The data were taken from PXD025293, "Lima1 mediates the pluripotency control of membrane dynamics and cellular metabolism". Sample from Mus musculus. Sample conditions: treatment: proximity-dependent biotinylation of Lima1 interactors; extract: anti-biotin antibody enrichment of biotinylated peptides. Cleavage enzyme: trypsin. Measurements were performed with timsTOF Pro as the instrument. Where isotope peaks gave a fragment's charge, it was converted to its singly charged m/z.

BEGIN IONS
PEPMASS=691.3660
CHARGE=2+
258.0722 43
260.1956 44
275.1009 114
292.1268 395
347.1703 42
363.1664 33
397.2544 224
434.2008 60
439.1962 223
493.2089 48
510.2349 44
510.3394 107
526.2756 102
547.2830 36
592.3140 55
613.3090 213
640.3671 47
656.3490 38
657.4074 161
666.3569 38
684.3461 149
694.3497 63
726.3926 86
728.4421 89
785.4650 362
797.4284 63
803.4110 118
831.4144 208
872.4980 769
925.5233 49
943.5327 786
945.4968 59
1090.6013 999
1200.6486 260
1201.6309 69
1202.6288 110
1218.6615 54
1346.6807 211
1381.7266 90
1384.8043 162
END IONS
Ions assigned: {"y2 +IK": 260.1956, "y3 +H": 397.2544, "y4 +L": 510.3394, "y5 +F": 657.4074, "y6 +A": 728.4421, "y7 +G": 785.4650, "y8 +S": 872.4980, "y9 +A": 943.5327, "y10 +F": 1090.6013, "y11 +Q": 1218.6615, "b2 +YQ": 292.1268, "b3 +F": 439.1962, "b4 +A": 510.2349, "y9-H2O": 925.5233, "y11-H2O": 1200.6486, "y11-NH3": 1201.6309, "b2-NH3": 275.1009, "b4-NH3": 493.2089, "prec": 1381.7266, "internal-QFA": 347.1703, "internal-FASG": 363.1664, "internal-QFAS": 434.2008}
Putative peptide: YQFASGAFLHIK
ID confidence: 99%
Competing matches: none
Modified residues: none; Chemical formula: C67H96N16O16; Theoretical neutral mass: 1380.7190 Da; Explained intensity: 74%; Bonds covered: 10 of 11; Species: Mus musculus; Neutral mass: 1380.717 Da; Specificity: one end was not made by the enzyme